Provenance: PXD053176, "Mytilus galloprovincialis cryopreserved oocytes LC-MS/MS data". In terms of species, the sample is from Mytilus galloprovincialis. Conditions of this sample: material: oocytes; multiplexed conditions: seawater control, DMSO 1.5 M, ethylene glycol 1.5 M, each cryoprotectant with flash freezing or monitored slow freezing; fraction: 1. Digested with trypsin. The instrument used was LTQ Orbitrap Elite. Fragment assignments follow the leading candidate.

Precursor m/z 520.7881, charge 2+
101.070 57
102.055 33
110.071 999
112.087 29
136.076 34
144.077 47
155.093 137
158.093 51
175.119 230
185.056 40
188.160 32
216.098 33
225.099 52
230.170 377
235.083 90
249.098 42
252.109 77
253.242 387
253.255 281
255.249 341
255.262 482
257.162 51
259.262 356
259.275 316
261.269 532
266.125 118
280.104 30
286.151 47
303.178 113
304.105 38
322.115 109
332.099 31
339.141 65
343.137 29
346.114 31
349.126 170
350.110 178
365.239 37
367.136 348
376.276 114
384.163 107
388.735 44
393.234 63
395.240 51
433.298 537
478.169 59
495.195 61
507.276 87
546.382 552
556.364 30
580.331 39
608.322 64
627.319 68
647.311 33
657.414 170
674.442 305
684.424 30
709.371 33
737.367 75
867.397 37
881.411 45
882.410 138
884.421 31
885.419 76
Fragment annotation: y1+ +K[+229.1629] = 376.276 | y2+ +G = 433.298 | y3+ +L = 546.382 | y4+ +Q = 674.442 | b3+ +DNH = 367.136 | b4+ +Q = 495.195 | y4-NH3+ = 657.414 | b3-H2O+ = 349.126 | b3-NH3+ = 350.110 | b4-NH3+ = 478.169 | a3+ = 339.141 | imm(Q) = 101.070 | imm(H) = 110.071 | tag ion = 230.170
Putative peptide: DNHQLGK[+229.1629] - strong
Chemical formula: C41[13C]4H74N13[15N]O14 | Explained intensity: 43% | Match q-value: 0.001